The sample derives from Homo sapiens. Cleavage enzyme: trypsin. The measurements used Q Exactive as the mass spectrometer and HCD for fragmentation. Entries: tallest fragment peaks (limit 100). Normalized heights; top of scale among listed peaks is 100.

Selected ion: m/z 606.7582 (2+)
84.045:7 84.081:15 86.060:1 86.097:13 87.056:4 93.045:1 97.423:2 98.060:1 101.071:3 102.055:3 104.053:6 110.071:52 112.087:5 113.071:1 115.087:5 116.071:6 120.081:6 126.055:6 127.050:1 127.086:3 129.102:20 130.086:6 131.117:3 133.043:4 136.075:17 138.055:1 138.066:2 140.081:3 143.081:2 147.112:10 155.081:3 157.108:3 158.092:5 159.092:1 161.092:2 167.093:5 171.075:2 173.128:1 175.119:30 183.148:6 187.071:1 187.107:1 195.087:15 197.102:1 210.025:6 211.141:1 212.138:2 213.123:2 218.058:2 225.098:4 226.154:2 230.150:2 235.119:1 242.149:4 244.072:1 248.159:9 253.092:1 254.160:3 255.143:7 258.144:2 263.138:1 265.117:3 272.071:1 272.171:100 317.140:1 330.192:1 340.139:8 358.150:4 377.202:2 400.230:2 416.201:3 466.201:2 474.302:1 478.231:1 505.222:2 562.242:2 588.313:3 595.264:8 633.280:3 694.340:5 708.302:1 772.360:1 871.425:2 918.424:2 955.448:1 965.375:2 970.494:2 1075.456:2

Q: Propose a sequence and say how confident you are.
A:
1) HGYFGANCDTK, high

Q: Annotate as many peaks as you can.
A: 84.08 is imm K-NH3; 87.06 is imm N; 110.07 is imm H; 120.08 is imm F; 129.10 is y1-H2O; 130.09 is y1-NH3; 136.08 is imm Y; 147.11 is y1; 167.09 is a2; 195.09 is b2; 230.15 is y2-H2O; 248.16 is y2; 317.14 is b6 2+; 340.14 is b3-H2O; 358.15 is b3; 466.20 is y4; 505.22 is b4; 562.24 is b5; 633.28 is b6; 708.30 is y7; 965.38 is b9; 1075.46 is y10